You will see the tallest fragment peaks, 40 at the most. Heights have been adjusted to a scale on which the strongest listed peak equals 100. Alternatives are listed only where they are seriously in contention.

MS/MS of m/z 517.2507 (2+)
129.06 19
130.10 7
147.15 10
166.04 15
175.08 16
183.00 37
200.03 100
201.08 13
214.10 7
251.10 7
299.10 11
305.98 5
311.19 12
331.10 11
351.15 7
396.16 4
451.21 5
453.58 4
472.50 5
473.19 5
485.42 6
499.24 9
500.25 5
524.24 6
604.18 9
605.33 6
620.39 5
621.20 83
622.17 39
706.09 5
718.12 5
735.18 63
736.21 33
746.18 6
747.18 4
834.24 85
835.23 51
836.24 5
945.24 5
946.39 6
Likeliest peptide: AQVNPSMMR
Est. probability: 0.99
Formula: C41H72N14O13S2 | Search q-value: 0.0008 | Observed mass: 1032.487 Da
Explained peaks: 175.08 (y1); 183.00 (b2-NH3); 200.03 (b2); 299.10 (b3); 305.98 (y2); 311.19 (y5++); 396.16 (b4-NH3); 524.24 (y4); 604.18 (y5-NH3); 621.20 (y5); 622.17 (y5 isotope); 735.18 (y6); 736.21 (y6 isotope); 834.24 (y7); 835.23 (y7 isotope)

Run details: This one is from Xenopus laevis. Sample conditions: material: egg extract; extract: biotinylated H3.3 N-terminal tail peptide pull-down, streptavidin beads. Digestion was done with trypsin. Tandem mass spectra were obtained on Orbitrap Fusion by means of HCD fragmentation. Fragment m/z values are accurate only to about 0.5.